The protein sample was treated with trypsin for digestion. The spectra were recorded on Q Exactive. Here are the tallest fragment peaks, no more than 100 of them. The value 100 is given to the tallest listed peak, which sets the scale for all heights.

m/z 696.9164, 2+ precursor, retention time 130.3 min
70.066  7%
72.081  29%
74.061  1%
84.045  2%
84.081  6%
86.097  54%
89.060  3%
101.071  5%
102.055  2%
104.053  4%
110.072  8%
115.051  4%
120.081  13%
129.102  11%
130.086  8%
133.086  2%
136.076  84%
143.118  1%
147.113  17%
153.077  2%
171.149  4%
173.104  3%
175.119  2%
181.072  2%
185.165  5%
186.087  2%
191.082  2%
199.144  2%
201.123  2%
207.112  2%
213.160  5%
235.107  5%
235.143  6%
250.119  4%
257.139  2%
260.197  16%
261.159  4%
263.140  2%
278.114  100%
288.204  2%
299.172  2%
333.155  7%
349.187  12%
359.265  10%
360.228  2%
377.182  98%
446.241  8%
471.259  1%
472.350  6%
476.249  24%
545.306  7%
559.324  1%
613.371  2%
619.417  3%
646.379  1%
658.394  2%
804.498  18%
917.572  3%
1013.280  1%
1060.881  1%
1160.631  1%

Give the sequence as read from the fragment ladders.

Since the precursor at m/z 696.9164 has charge 2+, its neutral mass is 1391.818 Da.

The y ions, taken from the C-terminus, build up from water plus a proton (19.018):
y1 147.113: +128.095 = K
y2 260.197: +113.084 = L/I
y3 359.265: +99.068 = V
y4 472.350: +113.085 = L/I
y5 619.417: +147.067 = F
y7 804.498: +185.081 = a gap that fits A + N, or G + Q (order open)
Difference between MH+ and the last y ion: 588.33 = an unresolved gap

Stepping through the b ions from the N-terminus, beginning from a proton (1.007):
b(n) 115.051: +114.044 = possibly N, or G + G
b(n) 278.114: +163.063 = Y
b(n) 377.182: +99.068 = V
b(n) 476.249: +99.067 = V

The complement of y 804.498 lies 113.09 from b 476.249: L/I

These steps get as far as <114.044>YVVL<185.081>FLVLK, leaving the gaps open. L is written for L/I.

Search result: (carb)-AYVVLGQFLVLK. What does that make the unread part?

Gap 114.044 -> (carb)-A (114.043)
Gap 185.081 -> GQ (185.080)
The peptide's calculated mass is 1391.818 Da.

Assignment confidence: very likely
Identified fragments: 278.11 -> b2, 377.18 -> b3, 136.08 -> imm. Y, 86.10 -> imm. L/I, 72.08 -> imm. V, 476.25 -> b4, 804.50 -> y7, 147.11 -> y1, 260.20 -> y2, 120.08 -> imm. F, 349.19 -> a3, 129.10 -> y1-H2O, 359.27 -> y3, 446.24 -> int. LGQF, 130.09 -> y1-NH3, 333.16 -> int. GQF, 472.35 -> y4, 235.14 -> int. YV-CO, 84.08 -> imm. K-NH3, 185.17 -> int. VL-CO, 101.07 -> imm. Q, 213.16 -> int. VL, 115.05 -> b1, 250.12 -> a2, 171.15 -> int. VV-CO, 261.16 -> int. FL, 619.42 -> y5, 263.14 -> int. YV, 299.17 -> int. LGQ, 199.14 -> int. VV, 186.09 -> int. GQ, 84.05 -> imm. Q-NH3, 360.23 -> int. FLV